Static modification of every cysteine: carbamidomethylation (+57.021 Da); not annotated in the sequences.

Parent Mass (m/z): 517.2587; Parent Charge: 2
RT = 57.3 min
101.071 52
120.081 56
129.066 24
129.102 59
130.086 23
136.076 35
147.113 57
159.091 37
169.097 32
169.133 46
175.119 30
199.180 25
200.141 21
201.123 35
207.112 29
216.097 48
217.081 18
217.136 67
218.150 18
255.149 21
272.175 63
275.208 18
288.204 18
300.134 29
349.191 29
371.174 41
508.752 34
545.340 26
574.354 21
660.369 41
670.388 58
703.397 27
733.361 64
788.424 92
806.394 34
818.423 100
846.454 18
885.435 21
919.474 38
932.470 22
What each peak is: 147.113: y1 +K | 275.208: y2 +K | 574.354: y5 +DLA | 703.397: y6 +E | 818.423: y7 +D | 932.470: y8 +N | 216.097: b2 +TN | 129.102: y1-H2O | 130.086: y1-NH3 | 508.752: prec-NH3²⁺
Sequences that fit:
1. TNDEDLAKK (almost certain, 99%)
Molecular formula: C42H72N12O18
Theoretical neutral mass: 1032.5088 Da
Mass error: -5.7 ppm
Bond coverage: 6 of 8
Observed mass: 1032.503 Da
Termini: one end was not made by the enzyme
Residues whose order the peaks leave open: D5-A7

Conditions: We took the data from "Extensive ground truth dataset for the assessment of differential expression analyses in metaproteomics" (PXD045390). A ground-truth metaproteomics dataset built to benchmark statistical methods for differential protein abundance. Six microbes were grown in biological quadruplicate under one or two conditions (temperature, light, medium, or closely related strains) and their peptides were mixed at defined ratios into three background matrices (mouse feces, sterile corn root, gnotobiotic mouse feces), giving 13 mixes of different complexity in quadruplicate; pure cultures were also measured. Digestion was done with trypsin. The measurements used Orbitrap Exploris 480 as the mass spectrometer and HCD for fragmentation.